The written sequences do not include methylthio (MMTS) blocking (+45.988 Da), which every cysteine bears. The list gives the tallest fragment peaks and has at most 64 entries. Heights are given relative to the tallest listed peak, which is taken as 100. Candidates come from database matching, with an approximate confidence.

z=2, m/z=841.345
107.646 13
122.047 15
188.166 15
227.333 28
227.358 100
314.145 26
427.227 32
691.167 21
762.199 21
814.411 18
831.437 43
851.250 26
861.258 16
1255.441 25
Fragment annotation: b8 831.437, b4 427.227, y8 851.250, b3 314.145, y12 1255.441, b8-NH3 814.411
Match: NQAIYAAVDDDDDDAA
Certainty: possible

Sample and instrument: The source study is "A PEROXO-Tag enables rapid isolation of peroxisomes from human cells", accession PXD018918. Sample species: Homo sapiens. The sample: strain: HEK293T; material: whole-cell lysate; extract: none (whole-cell digest); pool: Control-PEROXO and HA-PEROXO cells combined, high pH fractionated. Digestion enzyme: trypsin. The instrument was Q Exactive HF-X.